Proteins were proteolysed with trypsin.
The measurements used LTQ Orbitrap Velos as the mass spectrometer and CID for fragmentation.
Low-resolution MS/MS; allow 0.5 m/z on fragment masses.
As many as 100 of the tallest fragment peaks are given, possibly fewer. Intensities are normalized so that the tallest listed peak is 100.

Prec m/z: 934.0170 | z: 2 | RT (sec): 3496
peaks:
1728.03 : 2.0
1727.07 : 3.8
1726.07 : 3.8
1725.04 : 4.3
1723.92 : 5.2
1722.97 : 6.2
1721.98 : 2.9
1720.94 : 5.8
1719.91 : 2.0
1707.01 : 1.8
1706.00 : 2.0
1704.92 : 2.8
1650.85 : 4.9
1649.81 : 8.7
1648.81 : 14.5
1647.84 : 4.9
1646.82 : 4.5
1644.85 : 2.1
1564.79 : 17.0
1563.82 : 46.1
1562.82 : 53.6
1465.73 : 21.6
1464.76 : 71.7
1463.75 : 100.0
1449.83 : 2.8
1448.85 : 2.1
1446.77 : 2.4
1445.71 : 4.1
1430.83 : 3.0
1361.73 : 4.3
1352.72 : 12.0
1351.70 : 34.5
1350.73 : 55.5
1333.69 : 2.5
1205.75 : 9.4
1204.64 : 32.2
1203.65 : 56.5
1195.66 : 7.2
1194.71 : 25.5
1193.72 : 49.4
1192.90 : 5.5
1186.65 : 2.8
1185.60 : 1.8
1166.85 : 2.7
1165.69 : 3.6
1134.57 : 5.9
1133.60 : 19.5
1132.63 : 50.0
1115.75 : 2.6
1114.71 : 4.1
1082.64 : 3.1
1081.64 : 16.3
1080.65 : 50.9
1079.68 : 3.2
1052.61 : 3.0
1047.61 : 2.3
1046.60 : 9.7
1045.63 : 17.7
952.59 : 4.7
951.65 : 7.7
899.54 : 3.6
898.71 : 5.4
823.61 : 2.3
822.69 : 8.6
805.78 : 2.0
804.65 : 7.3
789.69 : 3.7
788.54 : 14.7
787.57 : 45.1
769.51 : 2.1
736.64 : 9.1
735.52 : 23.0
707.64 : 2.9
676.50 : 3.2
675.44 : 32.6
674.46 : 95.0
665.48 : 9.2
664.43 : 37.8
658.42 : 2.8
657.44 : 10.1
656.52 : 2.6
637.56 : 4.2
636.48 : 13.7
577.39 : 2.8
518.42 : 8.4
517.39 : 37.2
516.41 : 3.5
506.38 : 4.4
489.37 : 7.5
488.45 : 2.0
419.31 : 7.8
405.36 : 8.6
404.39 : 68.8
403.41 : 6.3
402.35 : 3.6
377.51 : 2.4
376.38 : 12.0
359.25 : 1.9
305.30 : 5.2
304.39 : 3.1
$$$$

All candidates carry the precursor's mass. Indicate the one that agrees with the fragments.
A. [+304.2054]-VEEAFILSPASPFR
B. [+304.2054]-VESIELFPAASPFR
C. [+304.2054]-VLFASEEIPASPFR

The answer is [+304.2054]-VLFASEEIPASPFR, option C.

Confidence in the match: 0.99
Explained peaks: [(305.30, "y2-17"), (376.38, "a1"), (402.35, "y3-17"), (404.39, "b1"), (405.36, "b1 M+1"), (419.31, "y3"), (506.38, "y4"), (517.39, "b2"), (518.42, "b2 M+1"), (577.39, "y5"), (636.48, "a3"), (657.44, "y6-17"), (658.42, "y6-17 M+1"), (664.43, "b3"), (665.48, "b3 M+1"), (674.46, "y6"), (675.44, "y6 M+1"), (707.64, "a4"), (735.52, "b4"), (736.64, "b4 M+1"), (769.51, "y7-18"), (787.57, "y7"), (788.54, "y7 M+1"), (804.65, "b5-18"), (805.78, "b5-18 M+1"), (822.69, "b5"), (823.61, "b5 M+1"), (951.65, "b6"), (952.59, "b6 M+1"), (1045.63, "y9"), (1046.60, "y9 M+1"), (1052.61, "a7"), (1080.65, "b7"), (1081.64, "b7 M+1"), (1114.71, "y10-18"), (1115.75, "y10-18 M+1"), (1132.63, "y10"), (1133.60, "y10 M+1"), (1165.69, "a8"), (1185.60, "y11-18"), (1186.65, "y11-17"), (1193.72, "b8"), (1194.71, "b8 M+1"), (1203.65, "y11"), (1204.64, "y11 M+1"), (1333.69, "y12-17"), (1350.73, "y12"), (1351.70, "y12 M+1"), (1361.73, "b10"), (1430.83, "b11-18"), (1445.71, "y13-18"), (1448.85, "b11"), (1463.75, "y13"), (1464.76, "y13 M+1")]